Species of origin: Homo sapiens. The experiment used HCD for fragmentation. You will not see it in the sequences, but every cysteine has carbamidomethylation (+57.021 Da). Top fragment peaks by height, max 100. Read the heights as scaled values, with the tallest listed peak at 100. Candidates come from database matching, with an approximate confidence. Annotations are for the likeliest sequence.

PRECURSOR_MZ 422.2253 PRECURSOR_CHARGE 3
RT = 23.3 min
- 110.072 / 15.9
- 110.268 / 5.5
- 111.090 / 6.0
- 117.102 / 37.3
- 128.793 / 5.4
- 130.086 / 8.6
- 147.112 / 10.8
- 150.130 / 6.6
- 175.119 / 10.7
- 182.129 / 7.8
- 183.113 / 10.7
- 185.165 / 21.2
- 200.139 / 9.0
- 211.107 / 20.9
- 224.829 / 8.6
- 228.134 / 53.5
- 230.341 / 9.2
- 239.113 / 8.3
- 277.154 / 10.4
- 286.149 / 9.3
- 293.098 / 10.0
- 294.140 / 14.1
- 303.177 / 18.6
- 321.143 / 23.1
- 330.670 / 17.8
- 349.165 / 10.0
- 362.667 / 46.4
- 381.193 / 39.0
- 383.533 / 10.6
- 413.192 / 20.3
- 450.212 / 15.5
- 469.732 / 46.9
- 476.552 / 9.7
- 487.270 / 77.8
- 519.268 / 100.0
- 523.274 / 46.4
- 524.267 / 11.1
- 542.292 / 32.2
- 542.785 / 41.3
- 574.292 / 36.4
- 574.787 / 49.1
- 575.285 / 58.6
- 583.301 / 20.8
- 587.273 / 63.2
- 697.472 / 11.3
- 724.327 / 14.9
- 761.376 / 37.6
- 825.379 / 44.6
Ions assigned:
mz,ion
175.12,y1 +R
303.18,y2 +Q
450.21,y3 +M[+15.9949]
587.27,y4 +H
294.14,y4²⁺
724.33,y5 +H
362.67,y5²⁺
825.38,y6 +T
413.19,y6²⁺
469.73,y7²⁺ +I
519.27,y8²⁺ +V
583.30,y9²⁺ +Q
228.13,b2 +VQ
286.15,y2-NH3
523.27,y4-CH4SO
330.67,y5-CH4SO²⁺
761.38,y6-CH4SO
381.19,y6-CH4SO²⁺
487.27,y8-CH4SO²⁺
574.29,y9-H2O²⁺
574.79,y9-NH3²⁺
211.11,b2-NH3
200.14,a2
239.11,TH internal
110.07,Imm-H
575.29,y9-NH3²⁺ 13C
Proposed peptide: VQVITHHM[+15.9949]QR
Posterior probability: 0.99
Chemical formula: C53H89N19O15S
Monoisotopic mass: 1263.6506 Da
Matched intensity: 74%
Backbone bonds with an ion: 9 of 9
Protein: Actin-related protein 3 (ACTR3, P61158)
Residues: 365-374
Taxon: Homo sapiens
Measured neutral mass: 1263.654 Da
Stretches of unproven order: none